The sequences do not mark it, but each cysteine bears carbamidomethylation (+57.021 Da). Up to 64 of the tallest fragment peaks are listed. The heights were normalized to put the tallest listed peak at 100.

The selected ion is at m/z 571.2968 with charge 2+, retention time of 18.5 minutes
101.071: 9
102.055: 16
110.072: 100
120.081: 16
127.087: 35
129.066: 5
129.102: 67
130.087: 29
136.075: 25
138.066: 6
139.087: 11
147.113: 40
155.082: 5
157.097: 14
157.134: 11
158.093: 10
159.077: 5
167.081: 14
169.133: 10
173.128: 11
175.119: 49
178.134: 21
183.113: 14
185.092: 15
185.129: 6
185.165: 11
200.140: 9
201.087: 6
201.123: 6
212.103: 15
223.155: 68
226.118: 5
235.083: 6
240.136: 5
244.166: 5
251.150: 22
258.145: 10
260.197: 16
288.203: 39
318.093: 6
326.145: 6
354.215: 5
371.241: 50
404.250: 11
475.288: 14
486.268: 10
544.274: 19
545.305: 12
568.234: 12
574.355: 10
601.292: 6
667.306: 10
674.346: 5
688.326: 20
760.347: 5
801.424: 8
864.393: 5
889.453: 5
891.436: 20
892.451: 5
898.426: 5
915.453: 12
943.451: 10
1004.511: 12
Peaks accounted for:
m/z 147.11: y1
m/z 260.20: y2
m/z 404.25: y4
m/z 475.29: y5
m/z 574.36: y6
m/z 891.44: y9
m/z 251.15: b2
m/z 568.23: b5
m/z 667.31: b6
m/z 129.10: y1-H2O
m/z 130.09: y1-NH3
m/z 864.39: b9-H2O
m/z 223.16: a2
m/z 240.14: int GSL-H2O
m/z 258.15: int GSL
m/z 318.09: int DSD
m/z 110.07: Imm-H
Likeliest peptide: HIDSDVAGSLK
Confidence: 0.99
Other candidates: none in contention
Mods: none
Molecular formula: C48H80N14O18
Share of listed intensity explained: 42%
Protein: Protein phosphatase (PHATR_46903, B5Y454)
Residues: 485-495
Measured neutral mass: 1140.579 Da
Order taken from the database: H1-I2, D3-D5, G8-S9

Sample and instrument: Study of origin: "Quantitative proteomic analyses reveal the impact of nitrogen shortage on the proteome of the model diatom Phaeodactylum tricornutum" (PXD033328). Sample: Phaeodactylum tricornutum. Conditions of this sample: strain: Pt1 CCMP2561; material: cells; time: 7 days. The peptides come from proteins digested with trypsin. The instrument in this experiment was Q Exactive HF; ions were fragmented by HCD.